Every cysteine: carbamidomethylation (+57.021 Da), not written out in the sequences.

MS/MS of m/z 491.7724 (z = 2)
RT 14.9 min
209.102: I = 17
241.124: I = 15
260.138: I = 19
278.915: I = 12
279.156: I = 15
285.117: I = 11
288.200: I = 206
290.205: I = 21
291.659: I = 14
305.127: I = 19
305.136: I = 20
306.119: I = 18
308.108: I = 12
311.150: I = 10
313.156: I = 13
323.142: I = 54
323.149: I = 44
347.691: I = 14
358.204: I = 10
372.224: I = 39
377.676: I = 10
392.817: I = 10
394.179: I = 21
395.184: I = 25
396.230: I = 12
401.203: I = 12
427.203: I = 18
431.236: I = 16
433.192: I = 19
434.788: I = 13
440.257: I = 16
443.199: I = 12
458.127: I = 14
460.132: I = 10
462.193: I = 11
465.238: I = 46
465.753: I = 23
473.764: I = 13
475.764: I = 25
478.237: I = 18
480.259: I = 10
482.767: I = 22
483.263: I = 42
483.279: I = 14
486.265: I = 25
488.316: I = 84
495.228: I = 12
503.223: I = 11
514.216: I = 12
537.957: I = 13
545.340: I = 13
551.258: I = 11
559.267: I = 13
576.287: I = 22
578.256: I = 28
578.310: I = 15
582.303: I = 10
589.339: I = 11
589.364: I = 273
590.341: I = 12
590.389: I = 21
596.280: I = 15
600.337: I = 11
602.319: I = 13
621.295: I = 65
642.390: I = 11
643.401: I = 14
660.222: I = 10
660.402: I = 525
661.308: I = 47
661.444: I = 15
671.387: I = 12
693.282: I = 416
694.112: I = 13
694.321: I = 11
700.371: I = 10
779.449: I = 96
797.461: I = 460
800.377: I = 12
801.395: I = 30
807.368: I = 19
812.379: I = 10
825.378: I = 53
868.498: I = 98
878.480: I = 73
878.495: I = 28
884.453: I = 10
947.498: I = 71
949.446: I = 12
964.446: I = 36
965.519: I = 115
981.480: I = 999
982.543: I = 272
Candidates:
1) NAHATVITR	0.99
Modifications: none
Elemental formula: C41H71N15O13
Explained intensity: 40%
Backbone bonds with an ion: 5 of 8
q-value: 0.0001
Fragment assignments: 488.316: y(4)+ | 589.364: y(5)+ | 660.402: y(6)+ | 797.461: y(7)+ | 868.498: y(8)+ | 323.149: b(3)+ | 394.179: b(4)+ | 495.228: b(5)+ | 372.224: y(3)-NH3+ | 642.390: y(6)-H2O+ | 779.449: y(7)-H2O+ | 305.136: b(3)-H2O+ | 306.119: b(3)-NH3+ | 576.287: b(6)-H2O+ | 482.767: parent-H2O++ | 483.263: parent-NH3++ | 982.543: parent+

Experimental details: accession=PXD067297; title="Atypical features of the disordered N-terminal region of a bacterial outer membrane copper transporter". Sample source (organism): Caulobacter vibrioides NA1000. Enzyme: trypsin. The experiment used timsTOF Pro as its mass spectrometer.